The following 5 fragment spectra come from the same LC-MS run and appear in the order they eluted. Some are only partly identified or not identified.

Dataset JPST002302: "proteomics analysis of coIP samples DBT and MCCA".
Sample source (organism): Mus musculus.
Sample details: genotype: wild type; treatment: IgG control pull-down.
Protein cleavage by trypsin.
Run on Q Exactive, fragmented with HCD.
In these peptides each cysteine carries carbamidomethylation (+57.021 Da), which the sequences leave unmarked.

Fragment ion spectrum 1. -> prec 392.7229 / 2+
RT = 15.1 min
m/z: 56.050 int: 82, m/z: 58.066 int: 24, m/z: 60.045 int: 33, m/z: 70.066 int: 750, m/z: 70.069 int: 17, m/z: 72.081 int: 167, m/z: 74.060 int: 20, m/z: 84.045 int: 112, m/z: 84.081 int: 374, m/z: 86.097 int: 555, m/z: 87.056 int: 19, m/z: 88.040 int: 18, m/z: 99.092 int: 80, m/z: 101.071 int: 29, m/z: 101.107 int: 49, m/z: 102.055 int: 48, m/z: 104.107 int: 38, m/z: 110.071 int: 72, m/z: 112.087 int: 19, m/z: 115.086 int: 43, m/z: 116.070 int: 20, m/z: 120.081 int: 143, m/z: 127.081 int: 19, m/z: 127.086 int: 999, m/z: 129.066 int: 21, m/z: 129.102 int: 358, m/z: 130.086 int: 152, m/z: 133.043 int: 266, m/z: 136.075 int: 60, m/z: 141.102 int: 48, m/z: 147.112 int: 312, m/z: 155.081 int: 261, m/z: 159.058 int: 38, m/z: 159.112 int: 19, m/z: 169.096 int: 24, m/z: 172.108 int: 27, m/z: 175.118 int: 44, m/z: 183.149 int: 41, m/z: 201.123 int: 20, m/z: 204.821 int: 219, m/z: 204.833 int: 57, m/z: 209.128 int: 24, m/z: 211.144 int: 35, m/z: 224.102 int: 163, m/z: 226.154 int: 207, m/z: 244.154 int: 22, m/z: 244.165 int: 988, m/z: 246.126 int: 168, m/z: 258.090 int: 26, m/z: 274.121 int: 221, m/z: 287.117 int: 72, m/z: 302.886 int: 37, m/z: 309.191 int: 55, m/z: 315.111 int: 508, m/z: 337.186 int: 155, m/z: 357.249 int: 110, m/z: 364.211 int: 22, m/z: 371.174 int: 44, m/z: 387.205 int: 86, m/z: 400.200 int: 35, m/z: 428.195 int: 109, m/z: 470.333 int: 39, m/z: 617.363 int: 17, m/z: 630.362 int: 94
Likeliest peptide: (+26)-GACLLPK
Confidence: 90%
Peak annotations:
m/z: 56.050 int: 82 ion: a1, m/z: 58.066 int: 24 ion: unknown, m/z: 60.045 int: 33 ion: unknown, m/z: 70.066 int: 750 ion: imm. P, m/z: 70.069 int: 17 ion: unknown, m/z: 72.081 int: 167 ion: unknown, m/z: 74.060 int: 20 ion: unknown, m/z: 84.045 int: 112 ion: b1, m/z: 84.081 int: 374 ion: imm. K-17, m/z: 86.097 int: 555 ion: imm. L/I, m/z: 87.056 int: 19 ion: unknown, m/z: 88.040 int: 18 ion: unknown, m/z: 99.092 int: 80 ion: unknown, m/z: 101.071 int: 29 ion: unknown, m/z: 101.107 int: 49 ion: imm. K, m/z: 102.055 int: 48 ion: unknown, m/z: 104.107 int: 38 ion: unknown, m/z: 110.071 int: 72 ion: unknown, m/z: 112.087 int: 19 ion: unknown, m/z: 115.086 int: 43 ion: unknown, m/z: 116.070 int: 20 ion: unknown, m/z: 120.081 int: 143 ion: unknown, m/z: 127.081 int: 19 ion: unknown, m/z: 127.086 int: 999 ion: a2, m/z: 129.066 int: 21 ion: unknown, m/z: 129.102 int: 358 ion: y1-18, m/z: 130.086 int: 152 ion: y1-17, m/z: 133.043 int: 266 ion: imm. C(cam), m/z: 136.075 int: 60 ion: unknown, m/z: 141.102 int: 48 ion: unknown, m/z: 147.112 int: 312 ion: y1, m/z: 155.081 int: 261 ion: b2, m/z: 159.058 int: 38 ion: unknown, m/z: 159.112 int: 19 ion: unknown, m/z: 169.096 int: 24 ion: unknown, m/z: 172.108 int: 27 ion: unknown, m/z: 175.118 int: 44 ion: unknown, m/z: 183.149 int: 41 ion: int. LP-28, m/z: 201.123 int: 20 ion: unknown, m/z: 204.821 int: 219 ion: unknown, m/z: 204.833 int: 57 ion: unknown, m/z: 209.128 int: 24 ion: unknown, m/z: 211.144 int: 35 ion: int. LP, m/z: 224.102 int: 163 ion: unknown, m/z: 226.154 int: 207 ion: y2-18, m/z: 244.154 int: 22 ion: unknown, m/z: 244.165 int: 988 ion: y2, m/z: 246.126 int: 168 ion: int. CL-28, m/z: 258.090 int: 26 ion: unknown, m/z: 274.121 int: 221 ion: int. CL, m/z: 287.117 int: 72 ion: a3, m/z: 302.886 int: 37 ion: unknown, m/z: 309.191 int: 55 ion: unknown, m/z: 315.111 int: 508 ion: b3, m/z: 337.186 int: 155 ion: unknown, m/z: 357.249 int: 110 ion: y3, m/z: 364.211 int: 22 ion: unknown, m/z: 371.174 int: 44 ion: unknown, m/z: 387.205 int: 86 ion: int. CLL, m/z: 400.200 int: 35 ion: a4, m/z: 428.195 int: 109 ion: b4, m/z: 470.333 int: 39 ion: y4, m/z: 617.363 int: 17 ion: unknown, m/z: 630.362 int: 94 ion: y5

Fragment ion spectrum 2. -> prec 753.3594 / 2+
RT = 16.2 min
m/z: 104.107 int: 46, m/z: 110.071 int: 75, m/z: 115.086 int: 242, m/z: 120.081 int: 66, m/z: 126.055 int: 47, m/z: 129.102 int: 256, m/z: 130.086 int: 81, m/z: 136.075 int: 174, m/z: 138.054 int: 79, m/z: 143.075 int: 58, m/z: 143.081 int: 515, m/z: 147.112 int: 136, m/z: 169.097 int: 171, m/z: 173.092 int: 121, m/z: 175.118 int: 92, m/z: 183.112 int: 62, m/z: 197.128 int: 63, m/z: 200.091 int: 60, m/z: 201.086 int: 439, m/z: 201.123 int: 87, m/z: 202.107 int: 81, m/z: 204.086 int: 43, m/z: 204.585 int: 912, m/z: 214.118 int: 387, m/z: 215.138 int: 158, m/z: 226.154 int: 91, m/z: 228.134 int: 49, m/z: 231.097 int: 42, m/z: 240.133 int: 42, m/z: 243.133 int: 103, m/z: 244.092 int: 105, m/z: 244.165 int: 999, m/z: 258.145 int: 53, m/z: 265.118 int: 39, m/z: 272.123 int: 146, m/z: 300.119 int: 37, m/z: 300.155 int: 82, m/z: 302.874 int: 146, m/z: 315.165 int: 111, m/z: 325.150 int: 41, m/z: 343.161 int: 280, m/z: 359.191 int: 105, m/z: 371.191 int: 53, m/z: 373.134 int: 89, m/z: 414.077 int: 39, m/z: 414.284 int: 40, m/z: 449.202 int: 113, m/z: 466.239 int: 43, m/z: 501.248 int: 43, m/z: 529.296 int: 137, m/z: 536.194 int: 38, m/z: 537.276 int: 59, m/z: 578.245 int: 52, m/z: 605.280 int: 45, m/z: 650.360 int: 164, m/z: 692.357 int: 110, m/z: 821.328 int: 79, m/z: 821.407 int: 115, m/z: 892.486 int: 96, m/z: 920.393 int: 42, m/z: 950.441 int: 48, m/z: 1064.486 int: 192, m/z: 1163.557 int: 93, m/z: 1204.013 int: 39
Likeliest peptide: AAAEVNQ(deam)EYGLDPK
Confidence: 95%
Peak annotations:
m/z: 104.107 int: 46 ion: unknown, m/z: 110.071 int: 75 ion: unknown, m/z: 115.086 int: 242 ion: a2, m/z: 120.081 int: 66 ion: unknown, m/z: 126.055 int: 47 ion: unknown, m/z: 129.102 int: 256 ion: y1-18, m/z: 130.086 int: 81 ion: y1-17, m/z: 136.075 int: 174 ion: imm. Y, m/z: 138.054 int: 79 ion: unknown, m/z: 143.075 int: 58 ion: unknown, m/z: 143.081 int: 515 ion: b2, m/z: 147.112 int: 136 ion: y1, m/z: 169.097 int: 171 ion: unknown, m/z: 173.092 int: 121 ion: int. AE-28, m/z: 175.118 int: 92 ion: unknown, m/z: 183.112 int: 62 ion: unknown, m/z: 197.128 int: 63 ion: unknown, m/z: 200.091 int: 60 ion: unknown, m/z: 201.086 int: 439 ion: int. AE, m/z: 201.123 int: 87 ion: unknown, m/z: 202.107 int: 81 ion: unknown, m/z: 204.086 int: 43 ion: unknown, m/z: 204.585 int: 912 ion: unknown, m/z: 214.118 int: 387 ion: b3, m/z: 215.138 int: 158 ion: unknown, m/z: 226.154 int: 91 ion: y2-18, m/z: 228.134 int: 49 ion: unknown, m/z: 231.097 int: 42 ion: unknown, m/z: 240.133 int: 42 ion: unknown, m/z: 243.133 int: 103 ion: unknown, m/z: 244.092 int: 105 ion: int. NQ(deam), m/z: 244.165 int: 999 ion: y2, m/z: 258.145 int: 53 ion: unknown, m/z: 265.118 int: 39 ion: unknown, m/z: 272.123 int: 146 ion: int. AAE, m/z: 300.119 int: 37 ion: unknown, m/z: 300.155 int: 82 ion: int. AEV, m/z: 302.874 int: 146 ion: unknown, m/z: 315.165 int: 111 ion: a4, m/z: 325.150 int: 41 ion: b4-18, m/z: 343.161 int: 280 ion: b4, m/z: 359.191 int: 105 ion: y3, m/z: 371.191 int: 53 ion: int. AAEV, m/z: 373.134 int: 89 ion: int. NQ(deam)E, m/z: 414.077 int: 39 ion: unknown, m/z: 414.284 int: 40 ion: unknown, m/z: 449.202 int: 113 ion: int. YGLD, m/z: 466.239 int: 43 ion: unknown, m/z: 501.248 int: 43 ion: unknown, m/z: 529.296 int: 137 ion: y5, m/z: 536.194 int: 38 ion: int. NQ(deam)EY, m/z: 537.276 int: 59 ion: unknown, m/z: 578.245 int: 52 ion: unknown, m/z: 605.280 int: 45 ion: unknown, m/z: 650.360 int: 164 ion: unknown, m/z: 692.357 int: 110 ion: y6, m/z: 821.328 int: 79 ion: unknown, m/z: 821.407 int: 115 ion: y7, m/z: 892.486 int: 96 ion: unknown, m/z: 920.393 int: 42 ion: unknown, m/z: 950.441 int: 48 ion: y8, m/z: 1064.486 int: 192 ion: y9, m/z: 1163.557 int: 93 ion: y10, m/z: 1204.013 int: 39 ion: unknown

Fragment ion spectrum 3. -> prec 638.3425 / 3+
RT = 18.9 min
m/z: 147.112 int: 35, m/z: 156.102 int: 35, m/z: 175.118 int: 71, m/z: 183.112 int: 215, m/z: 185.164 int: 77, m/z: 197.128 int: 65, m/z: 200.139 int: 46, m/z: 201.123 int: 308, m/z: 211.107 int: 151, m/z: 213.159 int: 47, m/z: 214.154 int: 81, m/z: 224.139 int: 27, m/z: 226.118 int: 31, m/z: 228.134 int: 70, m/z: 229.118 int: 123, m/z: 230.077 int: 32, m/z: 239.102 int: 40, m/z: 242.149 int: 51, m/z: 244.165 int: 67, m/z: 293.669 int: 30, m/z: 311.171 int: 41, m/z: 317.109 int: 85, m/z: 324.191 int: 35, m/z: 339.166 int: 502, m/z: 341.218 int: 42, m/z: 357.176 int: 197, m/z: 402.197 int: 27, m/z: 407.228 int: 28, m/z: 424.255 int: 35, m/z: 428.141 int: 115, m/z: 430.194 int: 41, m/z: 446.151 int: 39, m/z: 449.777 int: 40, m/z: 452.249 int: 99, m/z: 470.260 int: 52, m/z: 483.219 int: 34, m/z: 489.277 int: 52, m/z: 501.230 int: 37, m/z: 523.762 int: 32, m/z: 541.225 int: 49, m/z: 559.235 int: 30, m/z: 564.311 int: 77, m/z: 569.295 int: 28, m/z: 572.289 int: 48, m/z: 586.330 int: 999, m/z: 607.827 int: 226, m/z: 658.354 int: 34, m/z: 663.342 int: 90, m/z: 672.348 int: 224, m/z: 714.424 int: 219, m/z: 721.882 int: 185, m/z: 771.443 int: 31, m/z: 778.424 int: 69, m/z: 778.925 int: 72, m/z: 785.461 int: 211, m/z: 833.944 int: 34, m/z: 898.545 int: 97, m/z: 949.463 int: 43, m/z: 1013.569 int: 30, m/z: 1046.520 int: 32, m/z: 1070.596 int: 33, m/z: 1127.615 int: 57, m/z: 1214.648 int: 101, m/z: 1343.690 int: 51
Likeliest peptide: LDQLEGALQQAKEELAR as its M+1 isotope
Confidence: 70%
Could also be: anything else (confidence 30%)
Peak annotations:
m/z: 147.112 int: 35 ion: unknown, m/z: 156.102 int: 35 ion: unknown, m/z: 175.118 int: 71 ion: y1, m/z: 183.112 int: 215 ion: unknown, m/z: 185.164 int: 77 ion: unknown, m/z: 197.128 int: 65 ion: unknown, m/z: 200.139 int: 46 ion: unknown, m/z: 201.123 int: 308 ion: a2, m/z: 211.107 int: 151 ion: b2-18, m/z: 213.159 int: 47 ion: unknown, m/z: 214.154 int: 81 ion: unknown, m/z: 224.139 int: 27 ion: unknown, m/z: 226.118 int: 31 ion: unknown, m/z: 228.134 int: 70 ion: unknown, m/z: 229.118 int: 123 ion: b2, m/z: 230.077 int: 32 ion: unknown, m/z: 239.102 int: 40 ion: unknown, m/z: 242.149 int: 51 ion: int. GAL, m/z: 244.165 int: 67 ion: unknown, m/z: 293.669 int: 30 ion: unknown, m/z: 311.171 int: 41 ion: unknown, m/z: 317.109 int: 85 ion: unknown, m/z: 324.191 int: 35 ion: unknown, m/z: 339.166 int: 502 ion: b3-18, m/z: 341.218 int: 42 ion: unknown, m/z: 357.176 int: 197 ion: b3, m/z: 402.197 int: 27 ion: unknown, m/z: 407.228 int: 28 ion: unknown, m/z: 424.255 int: 35 ion: unknown, m/z: 428.141 int: 115 ion: unknown, m/z: 430.194 int: 41 ion: unknown, m/z: 446.151 int: 39 ion: unknown, m/z: 449.777 int: 40 ion: unknown, m/z: 452.249 int: 99 ion: b4-18, m/z: 470.260 int: 52 ion: b4, m/z: 483.219 int: 34 ion: unknown, m/z: 489.277 int: 52 ion: unknown, m/z: 501.230 int: 37 ion: unknown, m/z: 523.762 int: 32 ion: unknown, m/z: 541.225 int: 49 ion: unknown, m/z: 559.235 int: 30 ion: unknown, m/z: 564.311 int: 77 ion: unknown, m/z: 569.295 int: 28 ion: unknown, m/z: 572.289 int: 48 ion: unknown, m/z: 586.330 int: 999 ion: unknown, m/z: 607.827 int: 226 ion: unknown, m/z: 658.354 int: 34 ion: unknown, m/z: 663.342 int: 90 ion: unknown, m/z: 672.348 int: 224 ion: unknown, m/z: 714.424 int: 219 ion: unknown, m/z: 721.882 int: 185 ion: y13^2, m/z: 771.443 int: 31 ion: unknown, m/z: 778.424 int: 69 ion: y14^2, m/z: 778.925 int: 72 ion: y14^2 isotope, m/z: 785.461 int: 211 ion: unknown, m/z: 833.944 int: 34 ion: unknown, m/z: 898.545 int: 97 ion: unknown, m/z: 949.463 int: 43 ion: unknown, m/z: 1013.569 int: 30 ion: unknown, m/z: 1046.520 int: 32 ion: unknown, m/z: 1070.596 int: 33 ion: unknown, m/z: 1127.615 int: 57 ion: unknown, m/z: 1214.648 int: 101 ion: unknown, m/z: 1343.690 int: 51 ion: unknown

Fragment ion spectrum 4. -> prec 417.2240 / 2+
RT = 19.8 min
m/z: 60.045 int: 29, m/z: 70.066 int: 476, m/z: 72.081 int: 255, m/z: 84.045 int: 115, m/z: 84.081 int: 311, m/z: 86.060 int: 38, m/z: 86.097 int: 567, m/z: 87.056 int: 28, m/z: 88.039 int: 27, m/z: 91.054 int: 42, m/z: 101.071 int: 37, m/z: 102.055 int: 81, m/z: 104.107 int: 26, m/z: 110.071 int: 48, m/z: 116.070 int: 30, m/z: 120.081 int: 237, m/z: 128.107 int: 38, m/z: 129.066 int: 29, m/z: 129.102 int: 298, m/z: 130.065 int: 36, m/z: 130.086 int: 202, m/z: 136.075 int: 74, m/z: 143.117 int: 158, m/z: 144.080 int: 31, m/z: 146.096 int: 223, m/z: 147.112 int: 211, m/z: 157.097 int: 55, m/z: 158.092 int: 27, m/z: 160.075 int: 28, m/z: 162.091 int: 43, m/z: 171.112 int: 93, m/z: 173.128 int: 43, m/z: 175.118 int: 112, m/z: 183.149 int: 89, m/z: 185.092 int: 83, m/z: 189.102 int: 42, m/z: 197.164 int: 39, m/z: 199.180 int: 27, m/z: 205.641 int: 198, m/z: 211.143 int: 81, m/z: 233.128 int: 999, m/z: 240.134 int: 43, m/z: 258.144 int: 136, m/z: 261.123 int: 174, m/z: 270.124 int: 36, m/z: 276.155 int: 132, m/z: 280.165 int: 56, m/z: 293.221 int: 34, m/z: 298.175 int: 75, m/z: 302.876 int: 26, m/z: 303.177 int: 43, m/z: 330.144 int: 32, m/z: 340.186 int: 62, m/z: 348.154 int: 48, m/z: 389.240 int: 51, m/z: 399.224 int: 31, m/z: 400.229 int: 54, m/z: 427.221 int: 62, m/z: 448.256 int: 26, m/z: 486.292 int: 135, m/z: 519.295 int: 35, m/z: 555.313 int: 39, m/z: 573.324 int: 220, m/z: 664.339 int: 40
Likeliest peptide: (+26)-SFSPLEK
Confidence: 80%
Could also be: anything else (confidence 20%)
Peak annotations:
m/z: 60.045 int: 29 ion: imm. S, m/z: 70.066 int: 476 ion: imm. P, m/z: 72.081 int: 255 ion: unknown, m/z: 84.045 int: 115 ion: imm. E-18, m/z: 84.081 int: 311 ion: imm. K-17, m/z: 86.060 int: 38 ion: a1, m/z: 86.097 int: 567 ion: imm. L/I, m/z: 87.056 int: 28 ion: unknown, m/z: 88.039 int: 27 ion: unknown, m/z: 91.054 int: 42 ion: unknown, m/z: 101.071 int: 37 ion: unknown, m/z: 102.055 int: 81 ion: imm. E, m/z: 104.107 int: 26 ion: unknown, m/z: 110.071 int: 48 ion: unknown, m/z: 116.070 int: 30 ion: unknown, m/z: 120.081 int: 237 ion: imm. F, m/z: 128.107 int: 38 ion: unknown, m/z: 129.066 int: 29 ion: unknown, m/z: 129.102 int: 298 ion: y1-18, m/z: 130.065 int: 36 ion: unknown, m/z: 130.086 int: 202 ion: y1-17, m/z: 136.075 int: 74 ion: unknown, m/z: 143.117 int: 158 ion: unknown, m/z: 144.080 int: 31 ion: unknown, m/z: 146.096 int: 223 ion: unknown, m/z: 147.112 int: 211 ion: y1, m/z: 157.097 int: 55 ion: int. SP-28, m/z: 158.092 int: 27 ion: unknown, m/z: 160.075 int: 28 ion: unknown, m/z: 162.091 int: 43 ion: unknown, m/z: 171.112 int: 93 ion: unknown, m/z: 173.128 int: 43 ion: unknown, m/z: 175.118 int: 112 ion: unknown, m/z: 183.149 int: 89 ion: int. PL-28, m/z: 185.092 int: 83 ion: int. SP, m/z: 189.102 int: 42 ion: unknown, m/z: 197.164 int: 39 ion: unknown, m/z: 199.180 int: 27 ion: unknown, m/z: 205.641 int: 198 ion: unknown, m/z: 211.143 int: 81 ion: int. PL, m/z: 233.128 int: 999 ion: a2, m/z: 240.134 int: 43 ion: unknown, m/z: 258.144 int: 136 ion: y2-18, m/z: 261.123 int: 174 ion: b2, m/z: 270.124 int: 36 ion: unknown, m/z: 276.155 int: 132 ion: y2, m/z: 280.165 int: 56 ion: int. SPL-18, m/z: 293.221 int: 34 ion: unknown, m/z: 298.175 int: 75 ion: int. SPL, m/z: 302.876 int: 26 ion: unknown, m/z: 303.177 int: 43 ion: unknown, m/z: 330.144 int: 32 ion: b3-18, m/z: 340.186 int: 62 ion: int. PLE, m/z: 348.154 int: 48 ion: b3, m/z: 389.240 int: 51 ion: y3, m/z: 399.224 int: 31 ion: unknown, m/z: 400.229 int: 54 ion: unknown, m/z: 427.221 int: 62 ion: unknown, m/z: 448.256 int: 26 ion: unknown, m/z: 486.292 int: 135 ion: y4, m/z: 519.295 int: 35 ion: unknown, m/z: 555.313 int: 39 ion: y5-18, m/z: 573.324 int: 220 ion: y5, m/z: 664.339 int: 40 ion: unknown

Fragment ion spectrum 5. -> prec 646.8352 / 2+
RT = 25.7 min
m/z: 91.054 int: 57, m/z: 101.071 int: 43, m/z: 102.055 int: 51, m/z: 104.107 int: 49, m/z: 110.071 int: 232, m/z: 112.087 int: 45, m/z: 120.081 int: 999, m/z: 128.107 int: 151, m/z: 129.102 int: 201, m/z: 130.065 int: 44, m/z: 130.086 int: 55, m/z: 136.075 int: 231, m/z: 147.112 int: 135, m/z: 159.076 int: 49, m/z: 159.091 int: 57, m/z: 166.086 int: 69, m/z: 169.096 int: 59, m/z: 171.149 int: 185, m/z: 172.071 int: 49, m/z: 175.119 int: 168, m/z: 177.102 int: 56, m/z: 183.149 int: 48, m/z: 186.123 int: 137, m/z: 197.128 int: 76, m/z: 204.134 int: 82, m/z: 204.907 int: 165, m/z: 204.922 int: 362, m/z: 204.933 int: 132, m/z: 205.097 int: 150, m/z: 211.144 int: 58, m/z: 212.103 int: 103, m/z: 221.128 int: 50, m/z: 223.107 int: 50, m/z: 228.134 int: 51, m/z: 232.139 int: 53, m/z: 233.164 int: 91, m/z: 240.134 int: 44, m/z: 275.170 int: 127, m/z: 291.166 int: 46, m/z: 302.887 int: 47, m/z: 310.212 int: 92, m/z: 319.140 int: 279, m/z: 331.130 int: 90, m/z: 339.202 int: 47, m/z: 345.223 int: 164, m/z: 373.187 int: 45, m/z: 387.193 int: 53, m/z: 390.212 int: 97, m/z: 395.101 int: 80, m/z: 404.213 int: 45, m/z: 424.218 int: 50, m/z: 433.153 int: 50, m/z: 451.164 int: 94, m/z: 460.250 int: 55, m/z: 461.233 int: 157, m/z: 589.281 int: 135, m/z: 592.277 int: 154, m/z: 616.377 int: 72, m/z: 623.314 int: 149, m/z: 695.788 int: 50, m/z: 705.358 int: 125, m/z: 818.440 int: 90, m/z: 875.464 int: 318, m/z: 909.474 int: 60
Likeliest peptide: FGNVGLLMGEAGK
Confidence: 99%
Peak annotations:
m/z: 91.054 int: 57 ion: unknown, m/z: 101.071 int: 43 ion: unknown, m/z: 102.055 int: 51 ion: imm. E, m/z: 104.107 int: 49 ion: unknown, m/z: 110.071 int: 232 ion: unknown, m/z: 112.087 int: 45 ion: unknown, m/z: 120.081 int: 999 ion: imm. F, m/z: 128.107 int: 151 ion: unknown, m/z: 129.102 int: 201 ion: y1-18, m/z: 130.065 int: 44 ion: unknown, m/z: 130.086 int: 55 ion: y1-17, m/z: 136.075 int: 231 ion: unknown, m/z: 147.112 int: 135 ion: y1, m/z: 159.076 int: 49 ion: unknown, m/z: 159.091 int: 57 ion: unknown, m/z: 166.086 int: 69 ion: unknown, m/z: 169.096 int: 59 ion: unknown, m/z: 171.149 int: 185 ion: unknown, m/z: 172.071 int: 49 ion: unknown, m/z: 175.119 int: 168 ion: unknown, m/z: 177.102 int: 56 ion: a2, m/z: 183.149 int: 48 ion: unknown, m/z: 186.123 int: 137 ion: y2-18, m/z: 197.128 int: 76 ion: unknown, m/z: 204.134 int: 82 ion: y2, m/z: 204.907 int: 165 ion: unknown, m/z: 204.922 int: 362 ion: unknown, m/z: 204.933 int: 132 ion: unknown, m/z: 205.097 int: 150 ion: b2, m/z: 211.144 int: 58 ion: unknown, m/z: 212.103 int: 103 ion: unknown, m/z: 221.128 int: 50 ion: unknown, m/z: 223.107 int: 50 ion: unknown, m/z: 228.134 int: 51 ion: unknown, m/z: 232.139 int: 53 ion: unknown, m/z: 233.164 int: 91 ion: unknown, m/z: 240.134 int: 44 ion: unknown, m/z: 275.170 int: 127 ion: y3, m/z: 291.166 int: 46 ion: unknown, m/z: 302.887 int: 47 ion: unknown, m/z: 310.212 int: 92 ion: unknown, m/z: 319.140 int: 279 ion: b3, m/z: 331.130 int: 90 ion: unknown, m/z: 339.202 int: 47 ion: unknown, m/z: 345.223 int: 164 ion: unknown, m/z: 373.187 int: 45 ion: unknown, m/z: 387.193 int: 53 ion: unknown, m/z: 390.212 int: 97 ion: unknown, m/z: 395.101 int: 80 ion: unknown, m/z: 404.213 int: 45 ion: y4, m/z: 424.218 int: 50 ion: unknown, m/z: 433.153 int: 50 ion: unknown, m/z: 451.164 int: 94 ion: unknown, m/z: 460.250 int: 55 ion: unknown, m/z: 461.233 int: 157 ion: y5, m/z: 589.281 int: 135 ion: unknown, m/z: 592.277 int: 154 ion: y6, m/z: 616.377 int: 72 ion: unknown, m/z: 623.314 int: 149 ion: unknown, m/z: 695.788 int: 50 ion: unknown, m/z: 705.358 int: 125 ion: y7, m/z: 818.440 int: 90 ion: y8, m/z: 875.464 int: 318 ion: y9, m/z: 909.474 int: 60 ion: unknown